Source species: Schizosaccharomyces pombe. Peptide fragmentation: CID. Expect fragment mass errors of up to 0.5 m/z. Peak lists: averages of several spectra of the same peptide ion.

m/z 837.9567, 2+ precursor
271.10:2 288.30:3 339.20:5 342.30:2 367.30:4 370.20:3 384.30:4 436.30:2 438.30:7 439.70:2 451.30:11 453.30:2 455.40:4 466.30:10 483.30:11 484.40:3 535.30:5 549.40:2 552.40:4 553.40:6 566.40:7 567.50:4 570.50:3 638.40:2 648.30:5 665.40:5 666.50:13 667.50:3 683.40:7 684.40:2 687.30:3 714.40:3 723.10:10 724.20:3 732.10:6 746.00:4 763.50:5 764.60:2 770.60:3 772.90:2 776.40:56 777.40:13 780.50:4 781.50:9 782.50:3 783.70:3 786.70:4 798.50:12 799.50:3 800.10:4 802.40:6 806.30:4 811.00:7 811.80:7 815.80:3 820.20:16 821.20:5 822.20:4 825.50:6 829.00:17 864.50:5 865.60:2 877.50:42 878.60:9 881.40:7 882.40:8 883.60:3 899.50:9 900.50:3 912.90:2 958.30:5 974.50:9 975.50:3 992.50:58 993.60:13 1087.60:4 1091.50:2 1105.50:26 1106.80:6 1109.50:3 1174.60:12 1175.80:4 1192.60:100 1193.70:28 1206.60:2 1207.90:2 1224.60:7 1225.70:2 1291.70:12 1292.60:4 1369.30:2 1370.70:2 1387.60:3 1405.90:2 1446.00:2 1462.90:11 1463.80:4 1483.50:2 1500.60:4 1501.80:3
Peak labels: 1192.60 y10+, 992.50 y8+, 776.40 y6+, 877.50 y7+, 1193.70 y10+ isotope, 1105.50 y9+, 829.00 precursor-H2O++, 666.50 b7-NH3+, 777.40 y6+ isotope, 993.60 y8+ isotope, 1174.60 y10-H2O+, 798.50 b8+, 1291.70 y11+, 483.30 b5+, 451.30 y3+, 1462.90 y13+, 723.10 y13-H2O++, 466.30 b5-NH3+, 878.60 y7+ isotope, 899.50 b9+, 974.50 y8-H2O+, 781.50 y14++ or b8-NH3+, 882.40 b9-NH3+, 683.40 b7+, 566.40 y4+, 881.40 b9-H2O+, 1224.60 b12+, 665.40 b7-H2O+, 552.40 b6-H2O+, 780.50 b8-H2O+, 1463.80 y13+ isotope, 1087.60 y9-H2O+, 384.30 b4+, 1292.60 y11+ isotope, 367.30 b4-NH3+, 455.40 a5+, 883.60 b9-NH3+ isotope, 799.50 b8+ isotope, 667.50 b7-NH3+ isotope, 288.30 y2+, 900.50 b9+ isotope, 484.40 b5+ isotope, 1370.70 b13-NH3+, 684.40 b7+ isotope, 1206.60 b12-H2O+, 1225.70 b12+ isotope
Top candidate: IVGNVSLDTPLDYLR (confidence 99%)
PTMs: none | Molecular formula: C75H123N19O24 | Monoisotopic mass: 1673.8988 Da | Protein's organism: Schizosaccharomyces pombe